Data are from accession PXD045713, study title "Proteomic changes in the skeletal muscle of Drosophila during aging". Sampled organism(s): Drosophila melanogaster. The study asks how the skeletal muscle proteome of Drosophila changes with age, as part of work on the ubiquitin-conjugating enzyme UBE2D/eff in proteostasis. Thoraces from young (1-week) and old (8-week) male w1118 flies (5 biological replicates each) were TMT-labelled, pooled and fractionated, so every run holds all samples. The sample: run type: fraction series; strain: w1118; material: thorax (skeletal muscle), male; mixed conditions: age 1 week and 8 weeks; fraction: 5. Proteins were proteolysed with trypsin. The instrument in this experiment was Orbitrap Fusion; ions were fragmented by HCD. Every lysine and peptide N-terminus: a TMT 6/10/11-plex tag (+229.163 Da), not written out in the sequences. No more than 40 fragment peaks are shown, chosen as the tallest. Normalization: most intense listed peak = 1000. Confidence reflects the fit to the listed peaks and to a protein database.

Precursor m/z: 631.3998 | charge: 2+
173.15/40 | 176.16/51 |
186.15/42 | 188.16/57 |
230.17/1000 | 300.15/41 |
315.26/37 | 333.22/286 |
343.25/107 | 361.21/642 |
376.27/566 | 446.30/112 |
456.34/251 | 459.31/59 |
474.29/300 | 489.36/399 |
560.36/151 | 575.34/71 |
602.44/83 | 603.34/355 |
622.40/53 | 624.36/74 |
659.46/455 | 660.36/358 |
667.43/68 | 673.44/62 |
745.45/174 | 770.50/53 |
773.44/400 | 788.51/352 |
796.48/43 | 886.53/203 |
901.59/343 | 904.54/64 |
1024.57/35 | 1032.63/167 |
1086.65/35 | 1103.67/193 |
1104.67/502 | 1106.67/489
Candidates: {"MIEGILK": "99%"}
Modifications: only the fixed ones; Elemental formula: C52[13C]8H106N10[15N]2O14S; Calculated monoisotopic mass: 1260.7881 Da; Intensity explained: 71%; Protein: Elongin-B (EloB, O44226); Protein positions: 30-36; Organism: Drosophila melanogaster
Annotated peaks: y1+ at 376.27; y2+ at 489.36; y3+ at 602.44; y4+ at 659.46; y5+ at 788.51; y6+ at 901.59; b1+ at 361.21; b2+ at 474.29; b3+ at 603.34; b4+ at 660.36; b5+ at 773.44; b6+ at 886.53; y5-H2O+ at 770.50; a1+ at 333.22; a2+ at 446.30; a3+ at 575.34; a5+ at 745.45; parent-H2O++ at 622.40; internal IEG at 300.15; intact tag at 230.17